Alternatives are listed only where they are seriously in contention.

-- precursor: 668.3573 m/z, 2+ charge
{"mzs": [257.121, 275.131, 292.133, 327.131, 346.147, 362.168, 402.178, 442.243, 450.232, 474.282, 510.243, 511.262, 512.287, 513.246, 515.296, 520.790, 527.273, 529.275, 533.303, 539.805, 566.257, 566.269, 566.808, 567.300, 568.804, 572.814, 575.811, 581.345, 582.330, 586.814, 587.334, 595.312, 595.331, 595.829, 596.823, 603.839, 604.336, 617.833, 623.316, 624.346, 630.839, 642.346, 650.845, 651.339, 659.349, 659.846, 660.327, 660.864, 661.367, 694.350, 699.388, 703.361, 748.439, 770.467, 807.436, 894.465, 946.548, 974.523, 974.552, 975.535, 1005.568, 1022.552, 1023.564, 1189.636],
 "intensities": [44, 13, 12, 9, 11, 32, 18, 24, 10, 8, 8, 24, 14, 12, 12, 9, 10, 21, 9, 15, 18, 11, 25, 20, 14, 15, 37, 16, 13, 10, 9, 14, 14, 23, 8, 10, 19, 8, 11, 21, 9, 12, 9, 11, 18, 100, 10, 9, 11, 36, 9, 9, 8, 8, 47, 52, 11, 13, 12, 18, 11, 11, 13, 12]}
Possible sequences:
- GQQKSLKGFSQQ (0.99)
Modifications: none; Chemical formula: C57H94N18O19; Theoretical neutral mass: 1334.6943 Da; Precursor mass error: +4.3 ppm; Bonds covered: 9 of 11; Precursor neutral mass: 1334.700 Da
Peak annotations: 275.131 y2, 362.168 y3, 566.257 y5, 694.350 y6, 807.436 y7, 894.465 y8, 1022.552 y9, 575.811 y10 2+, 442.243 b4, 529.275 b5, 642.346 b6, 770.467 b7, 974.552 b9, 1189.636 b11, 595.312 b11 2+, 566.808 y10-H2O 2+, 567.300 y10-NH3 2+, 630.839 y11-H2O 2+, 511.262 b5-H2O, 624.346 b6-H2O, 586.814 b11-NH3 2+, 946.548 a9, 659.349 precursor-H2O 2+, 659.846 precursor-NH3 2+, 1023.564 y9 M+1

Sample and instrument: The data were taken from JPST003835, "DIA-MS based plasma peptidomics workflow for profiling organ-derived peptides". The material is from Mus musculus. Recorded for this sample: material: muscle; extract: endogenous peptide extract. Digestion: none; peptides measured without protease treatment. The peptides were measured on timsTOF HT.